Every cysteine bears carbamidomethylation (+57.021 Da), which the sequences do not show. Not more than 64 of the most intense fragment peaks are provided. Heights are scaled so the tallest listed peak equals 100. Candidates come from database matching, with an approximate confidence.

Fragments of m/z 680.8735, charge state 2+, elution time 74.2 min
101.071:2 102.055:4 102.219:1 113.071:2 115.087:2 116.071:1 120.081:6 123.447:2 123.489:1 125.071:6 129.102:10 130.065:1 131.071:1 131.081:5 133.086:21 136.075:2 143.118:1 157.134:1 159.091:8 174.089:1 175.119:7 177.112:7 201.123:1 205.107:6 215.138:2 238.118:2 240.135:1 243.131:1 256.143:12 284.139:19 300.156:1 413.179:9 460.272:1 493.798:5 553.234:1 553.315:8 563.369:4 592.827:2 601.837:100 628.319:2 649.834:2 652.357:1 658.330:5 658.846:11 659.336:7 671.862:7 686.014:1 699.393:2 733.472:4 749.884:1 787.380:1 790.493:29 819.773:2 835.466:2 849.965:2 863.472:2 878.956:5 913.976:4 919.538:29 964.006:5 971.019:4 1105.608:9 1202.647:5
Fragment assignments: 102.06 = imm. E, 120.08 = imm. F, 131.08 = a2+, 159.09 = imm. W, 175.12 = y1+, 238.12 = b3-H2O+, 256.14 = internal PW-CO, 284.14 = internal PW, 413.18 = internal PWE, 460.27 = y8++, 553.23 = b5-H2O+, 553.32 = y9++, 563.37 = y4+, 592.83 = y10-H2O++, 601.84 = y10++, 652.36 = y11++, 671.86 = p-H2O++, 733.47 = y6+, 790.49 = y7+, 919.54 = y8+, 1105.61 = y9+
Candidate: GTPWEGGLFKLR - 99%
Modified residues: none
Formula: C64H97N17O16
Theoretical neutral mass: 1359.7299 Da
Precursor mass error: +1.9 ppm
Species: Homo sapiens
Stretches of unproven order: G7-L8, F9-L11

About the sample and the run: Taxonomy: Homo sapiens. Recorded for this sample: clinical group: acute myeloid leukemia; method: Q Exactive LC-MS/MS. Digestion enzyme: trypsin. Fragmentation | HCD.